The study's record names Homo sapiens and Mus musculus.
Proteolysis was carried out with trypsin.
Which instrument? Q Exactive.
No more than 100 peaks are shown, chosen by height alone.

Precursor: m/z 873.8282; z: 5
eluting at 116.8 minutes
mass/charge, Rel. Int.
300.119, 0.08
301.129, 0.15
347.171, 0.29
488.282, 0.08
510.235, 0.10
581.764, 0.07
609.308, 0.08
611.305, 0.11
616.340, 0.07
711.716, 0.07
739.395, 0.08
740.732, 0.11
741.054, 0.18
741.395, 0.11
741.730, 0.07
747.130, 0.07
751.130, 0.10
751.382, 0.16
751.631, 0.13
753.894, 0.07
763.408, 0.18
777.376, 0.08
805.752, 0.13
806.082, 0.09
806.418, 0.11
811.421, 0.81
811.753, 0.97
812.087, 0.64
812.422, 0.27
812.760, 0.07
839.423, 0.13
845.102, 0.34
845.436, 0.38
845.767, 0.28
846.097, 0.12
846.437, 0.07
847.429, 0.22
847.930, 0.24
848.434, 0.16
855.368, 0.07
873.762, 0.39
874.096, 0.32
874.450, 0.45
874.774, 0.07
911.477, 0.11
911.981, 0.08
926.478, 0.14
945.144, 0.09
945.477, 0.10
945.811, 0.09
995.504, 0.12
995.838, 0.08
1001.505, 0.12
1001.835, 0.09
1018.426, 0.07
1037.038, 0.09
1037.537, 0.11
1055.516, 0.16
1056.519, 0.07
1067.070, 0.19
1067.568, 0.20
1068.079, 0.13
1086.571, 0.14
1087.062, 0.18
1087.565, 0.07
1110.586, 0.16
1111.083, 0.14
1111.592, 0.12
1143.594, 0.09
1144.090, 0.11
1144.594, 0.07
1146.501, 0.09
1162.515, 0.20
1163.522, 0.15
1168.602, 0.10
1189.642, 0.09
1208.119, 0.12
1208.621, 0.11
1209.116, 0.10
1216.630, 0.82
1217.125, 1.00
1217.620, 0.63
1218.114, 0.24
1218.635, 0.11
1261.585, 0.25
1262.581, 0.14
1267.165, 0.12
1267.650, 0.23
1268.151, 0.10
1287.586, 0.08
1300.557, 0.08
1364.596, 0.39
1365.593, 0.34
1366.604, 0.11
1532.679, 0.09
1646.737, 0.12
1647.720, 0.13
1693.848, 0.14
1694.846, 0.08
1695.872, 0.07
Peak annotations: y(4) = 488.282 | y(5) +Q = 616.340 | y(6) +F = 763.408 | y(7) +Y = 926.478 | y(8) +E = 1055.516 | y(15) = 1693.848 | y(15)++ = 847.429 | y(16)++ +K = 911.477 | y(19)++ +PTI = 1067.070 | y(19)+++ = 711.716 | y(20)++ +S = 1110.586 | y(20)+++ = 740.732 | y(22)++ +PD = 1216.630 | y(22)+++ = 811.421 | y(23)++ +T = 1267.165 | y(23)+++ = 845.102 | y(25)+++ +NW = 945.144 | b(3) +AFQ = 347.171 | b(4) +Y = 510.235 | b(5) +V = 609.308 | b(10) = 1162.515 | b(10)++ = 581.764 | b(11) +V = 1261.585 | b(12) +C = 1364.596 | b(14) +PA = 1532.679 | b(15) +N = 1646.737 | y(22)-NH3++ = 1208.119 | internal PDS = 300.119 | internal NW = 301.129 | internal PDSPTI = 611.305 | y(22)+++ isotope = 811.753 | y(22)+++ 2nd isotope = 812.087 | y(22)+++ 3rd isotope = 812.422 | y(23)+++ isotope = 845.436 | y(23)+++ 2nd isotope = 845.767 | y(23)+++ 3rd isotope = 846.097 | y(15)++ isotope = 847.930 | y(15)++ 2nd isotope = 848.434 | y(16)++ isotope = 911.981 | y(25)+++ isotope = 945.477 | y(25)+++ 2nd isotope = 945.811 | y(8) isotope = 1056.519 | y(19)++ isotope = 1067.568 | y(19)++ 2nd isotope = 1068.079 | y(20)++ isotope = 1111.083 | y(20)++ 2nd isotope = 1111.592 | b(10) isotope = 1163.522 | y(22)-NH3++ isotope = 1208.621 | y(22)-NH3++ 2nd isotope = 1209.116 | y(22)++ isotope = 1217.125 | y(22)++ 2nd isotope = 1217.620 | y(22)++ 3rd isotope = 1218.114 | b(11) isotope = 1262.581 | b(12) isotope = 1365.593 | b(12) 2nd isotope = 1366.604 | y(15) isotope = 1694.846
Candidate: AFQYVETHGEVCPANWTPDSPTIKPSPAASKEYFQKVNQ
Estimated confidence: 0.99
Modifications: none | Calculated mass: 4364.0848 Da | Backbone bonds with an ion: 19 of 38 | Taxon: Homo sapiens | Residues whose order the peaks leave open: A1-Q3, E6-E10, P13-A14, P18-D19, P21-I23, P25-K31, K36-Q39